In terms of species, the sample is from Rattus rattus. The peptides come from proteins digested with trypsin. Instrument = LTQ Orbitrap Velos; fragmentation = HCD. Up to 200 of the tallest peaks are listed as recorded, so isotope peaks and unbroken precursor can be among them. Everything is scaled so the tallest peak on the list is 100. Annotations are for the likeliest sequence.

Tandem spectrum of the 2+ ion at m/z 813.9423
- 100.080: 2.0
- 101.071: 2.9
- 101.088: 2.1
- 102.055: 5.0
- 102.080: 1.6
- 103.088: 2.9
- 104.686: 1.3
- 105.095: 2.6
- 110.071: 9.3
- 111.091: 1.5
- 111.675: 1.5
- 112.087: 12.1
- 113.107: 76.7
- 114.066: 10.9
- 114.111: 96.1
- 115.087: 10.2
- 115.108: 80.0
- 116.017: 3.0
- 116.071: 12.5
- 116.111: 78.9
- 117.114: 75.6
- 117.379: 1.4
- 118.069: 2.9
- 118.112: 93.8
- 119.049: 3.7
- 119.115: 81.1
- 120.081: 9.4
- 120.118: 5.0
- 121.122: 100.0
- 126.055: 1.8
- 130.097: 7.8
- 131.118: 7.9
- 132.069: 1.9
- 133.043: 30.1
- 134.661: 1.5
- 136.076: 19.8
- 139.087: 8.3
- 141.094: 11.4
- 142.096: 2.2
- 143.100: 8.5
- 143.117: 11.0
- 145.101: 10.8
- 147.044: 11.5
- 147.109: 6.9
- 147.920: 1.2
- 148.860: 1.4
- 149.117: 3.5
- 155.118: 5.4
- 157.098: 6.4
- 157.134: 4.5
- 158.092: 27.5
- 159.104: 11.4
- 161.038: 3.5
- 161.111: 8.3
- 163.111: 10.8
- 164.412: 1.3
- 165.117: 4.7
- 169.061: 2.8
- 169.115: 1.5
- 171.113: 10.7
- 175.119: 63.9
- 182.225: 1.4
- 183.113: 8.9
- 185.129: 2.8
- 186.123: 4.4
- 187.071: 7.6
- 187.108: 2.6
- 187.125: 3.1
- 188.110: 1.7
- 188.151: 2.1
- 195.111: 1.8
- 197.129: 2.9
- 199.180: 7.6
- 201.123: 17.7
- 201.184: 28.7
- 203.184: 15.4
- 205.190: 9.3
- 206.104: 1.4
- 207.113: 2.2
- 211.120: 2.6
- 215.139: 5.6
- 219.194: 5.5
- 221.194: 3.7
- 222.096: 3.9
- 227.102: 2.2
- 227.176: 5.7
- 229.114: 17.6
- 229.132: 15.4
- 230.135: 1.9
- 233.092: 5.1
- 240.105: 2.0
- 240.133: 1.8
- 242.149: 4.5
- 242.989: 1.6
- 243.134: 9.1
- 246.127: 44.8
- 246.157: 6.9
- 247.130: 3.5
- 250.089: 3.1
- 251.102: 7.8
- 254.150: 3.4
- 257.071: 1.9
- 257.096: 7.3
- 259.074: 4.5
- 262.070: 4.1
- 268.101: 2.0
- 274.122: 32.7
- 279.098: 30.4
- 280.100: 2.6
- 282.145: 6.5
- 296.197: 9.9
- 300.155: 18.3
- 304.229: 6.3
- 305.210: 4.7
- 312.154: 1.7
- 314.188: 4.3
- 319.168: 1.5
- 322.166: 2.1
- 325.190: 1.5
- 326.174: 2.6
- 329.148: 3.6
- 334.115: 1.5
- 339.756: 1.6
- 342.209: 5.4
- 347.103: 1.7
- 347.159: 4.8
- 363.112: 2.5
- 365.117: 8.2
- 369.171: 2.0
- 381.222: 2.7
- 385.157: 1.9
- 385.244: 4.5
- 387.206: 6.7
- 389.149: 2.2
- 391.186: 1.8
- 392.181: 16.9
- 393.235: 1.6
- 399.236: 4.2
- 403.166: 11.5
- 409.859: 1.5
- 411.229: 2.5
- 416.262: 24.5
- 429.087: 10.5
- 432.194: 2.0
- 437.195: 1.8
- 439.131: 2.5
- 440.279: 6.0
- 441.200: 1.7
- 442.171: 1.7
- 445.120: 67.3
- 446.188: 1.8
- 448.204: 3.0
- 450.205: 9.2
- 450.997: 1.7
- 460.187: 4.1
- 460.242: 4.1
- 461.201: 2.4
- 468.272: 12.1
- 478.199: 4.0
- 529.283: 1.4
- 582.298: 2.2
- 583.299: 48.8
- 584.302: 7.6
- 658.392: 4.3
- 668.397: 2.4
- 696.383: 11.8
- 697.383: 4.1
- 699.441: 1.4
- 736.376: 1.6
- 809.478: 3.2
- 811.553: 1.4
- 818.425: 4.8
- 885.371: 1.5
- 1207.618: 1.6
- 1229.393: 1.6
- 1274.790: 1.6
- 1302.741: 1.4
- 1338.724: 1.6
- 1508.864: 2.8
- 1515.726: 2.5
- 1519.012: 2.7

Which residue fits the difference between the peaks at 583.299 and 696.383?
Here the gap is 113.084, a match for leucine or isoleucine (L/I) with its residue mass of 113.084.

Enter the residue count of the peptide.
It has 11 residues.

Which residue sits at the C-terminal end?
The residue is arginine (R).

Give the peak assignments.
102.055 imm E
112.087 imm R-NH3
113.107 tag reporter
114.111 tag reporter
115.108 tag reporter
116.111 tag reporter
117.114 tag reporter
118.112 tag reporter
119.115 tag reporter
120.118 tag reporter
121.122 tag reporter
133.043 imm C(cam)
136.076 imm Y
158.092 y(1)-NH3
175.119 y(1)
229.132 y(2)-NH3
230.135 y(2)-NH3 iso1
242.149 GLA internal
246.157 y(2)
282.145 LEG-H2O internal
300.155 LEG internal
305.210 intact tag
342.209 y(3)-NH3
385.157 C(cam)LE-H2O internal
387.206 LLC(cam) internal
399.236 y(4)-NH3
403.166 C(cam)LE internal
416.262 y(4)
440.279 a(1)
460.187 C(cam)LEG internal
468.272 b(1)
583.299 b(2)
584.302 b(2) iso1
658.392 y(6)
668.397 a(3)
696.383 b(3)
697.383 b(3) iso1
809.478 b(4)
818.425 y(7)

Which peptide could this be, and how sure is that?
(itraq8)-YDLLC(cam)LEGLAR
Conf.: 0.99